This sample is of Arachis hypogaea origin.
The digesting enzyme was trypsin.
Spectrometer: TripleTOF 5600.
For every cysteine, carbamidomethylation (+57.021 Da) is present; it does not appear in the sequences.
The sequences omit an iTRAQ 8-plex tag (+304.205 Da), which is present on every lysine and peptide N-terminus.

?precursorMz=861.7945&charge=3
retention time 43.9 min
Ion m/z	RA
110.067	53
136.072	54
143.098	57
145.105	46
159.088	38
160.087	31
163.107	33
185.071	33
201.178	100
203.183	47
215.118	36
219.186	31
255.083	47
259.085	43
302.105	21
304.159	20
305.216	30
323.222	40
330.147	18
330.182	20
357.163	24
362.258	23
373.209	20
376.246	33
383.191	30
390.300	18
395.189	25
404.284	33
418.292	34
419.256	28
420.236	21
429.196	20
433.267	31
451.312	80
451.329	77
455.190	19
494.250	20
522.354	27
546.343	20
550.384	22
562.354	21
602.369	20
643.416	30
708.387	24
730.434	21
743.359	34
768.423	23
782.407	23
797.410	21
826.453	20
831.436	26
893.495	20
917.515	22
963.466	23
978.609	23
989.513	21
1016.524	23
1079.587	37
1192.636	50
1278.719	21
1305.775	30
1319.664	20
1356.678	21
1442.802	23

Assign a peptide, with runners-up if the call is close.
AGPISYADLIHYAAQSAVK
P(correct): 99%

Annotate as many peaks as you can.
imm(Y) at 136.072; b1+ at 376.246; b2+ at 433.267; y1+ at 451.312; y2+ at 550.384; b4+ at 643.416; b5+ at 730.434; b6+ at 893.495; b8+ at 1079.587; b9+ at 1192.636; y9+ at 1278.719; b11+ at 1442.802

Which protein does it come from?
Thylakoid lumenal 29 kDa protein, chloroplastic (Ahy_B07g086175, A0A444Y967), residues 179 to 197; the same sequence is also encoded elsewhere (other genes: 1).

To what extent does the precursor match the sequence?
m/z calculated: 861.8179. Resulting error: -27.1 ppm.